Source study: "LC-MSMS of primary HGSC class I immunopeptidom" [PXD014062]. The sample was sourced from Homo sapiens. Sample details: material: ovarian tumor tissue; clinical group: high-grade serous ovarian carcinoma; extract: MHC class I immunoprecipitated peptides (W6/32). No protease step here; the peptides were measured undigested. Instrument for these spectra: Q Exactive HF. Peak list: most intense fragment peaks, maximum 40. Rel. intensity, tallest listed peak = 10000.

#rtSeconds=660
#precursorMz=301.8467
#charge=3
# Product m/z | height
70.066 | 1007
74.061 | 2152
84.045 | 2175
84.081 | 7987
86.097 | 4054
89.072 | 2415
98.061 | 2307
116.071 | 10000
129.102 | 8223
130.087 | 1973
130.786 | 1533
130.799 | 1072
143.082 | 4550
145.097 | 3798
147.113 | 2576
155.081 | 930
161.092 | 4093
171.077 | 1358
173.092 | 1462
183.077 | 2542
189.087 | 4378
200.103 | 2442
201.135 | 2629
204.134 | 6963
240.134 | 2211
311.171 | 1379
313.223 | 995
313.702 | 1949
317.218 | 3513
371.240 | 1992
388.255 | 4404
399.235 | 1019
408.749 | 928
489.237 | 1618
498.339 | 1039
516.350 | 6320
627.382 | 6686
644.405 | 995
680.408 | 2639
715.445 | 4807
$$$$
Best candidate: STAQKAIGK (0.99)
Molecular formula: C38H70N12O13
Theoretical neutral mass: 902.5185 Da
Precursor error: -0.3 ppm
Explained intensity: 67%
Cleavages seen: 8 of 8
From protein: Dihydropyrimidinase-related protein 3 (DPYSL3, Q14195)
Neutral mass: 902.518 Da
Assignments: 147.113 y1, 74.061 y1^2+, 204.134 y2, 317.218 y3, 388.255 y4, 516.350 y5, 644.405 y6, 715.445 y7, 408.749 y8^2+, 189.087 b2, 129.102 y1-H2O, 130.087 y1-NH3, 627.382 y6-NH3, 171.077 b2-H2O, 161.092 a2, 145.097 internal TA-CO, 155.081 internal TA-H2O, 173.092 internal TA, 200.103 internal AQ, 313.223 internal KAI, 399.235 internal AQKA, 84.045 Imm-Q-NH3, 84.081 Imm-K-NH3, 86.097 Imm-L/I